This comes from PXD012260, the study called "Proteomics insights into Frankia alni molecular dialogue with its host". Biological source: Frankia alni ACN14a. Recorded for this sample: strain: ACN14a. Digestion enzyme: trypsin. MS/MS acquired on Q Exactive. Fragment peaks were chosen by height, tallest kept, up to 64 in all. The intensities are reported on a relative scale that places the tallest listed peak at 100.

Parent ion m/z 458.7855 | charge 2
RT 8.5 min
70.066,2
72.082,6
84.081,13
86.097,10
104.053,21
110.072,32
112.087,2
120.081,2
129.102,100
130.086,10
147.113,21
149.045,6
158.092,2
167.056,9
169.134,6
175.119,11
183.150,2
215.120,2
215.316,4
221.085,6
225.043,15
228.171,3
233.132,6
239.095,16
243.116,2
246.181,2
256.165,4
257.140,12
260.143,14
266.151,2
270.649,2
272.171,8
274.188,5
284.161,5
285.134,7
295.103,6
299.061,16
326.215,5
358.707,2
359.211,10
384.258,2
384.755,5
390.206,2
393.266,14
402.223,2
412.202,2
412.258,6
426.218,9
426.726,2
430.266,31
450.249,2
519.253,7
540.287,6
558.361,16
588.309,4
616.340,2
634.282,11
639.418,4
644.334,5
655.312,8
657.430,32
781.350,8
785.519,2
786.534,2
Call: MKVKPSVK
Confidence: 99%
Next best: none found
Modifications: none | Elemental formula: C41H77N11O10S | Cleavages seen: 6 of 7 | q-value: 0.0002 | Order taken from the database: P5-S6
Peak annotations: P immonium = 70.066, V immonium = 72.082, K-NH3 immonium = 84.081, M immonium = 104.053, y1-H2O = 129.102, y1-NH3 = 130.086, y1 = 147.113, y2-H2O = 228.171, b2-NH3 = 243.116, y2 = 246.181, b2 = 260.143, int PSV-H2O = 266.151, int PSV = 284.161, b3 = 359.211, y7-H2O^2 = 384.258, y7-NH3^2 = 384.755, y7^2 = 393.266, y4-H2O = 412.258, y4 = 430.266, y5 = 558.361, y6-H2O = 639.418, y6 = 657.430, y7 = 785.519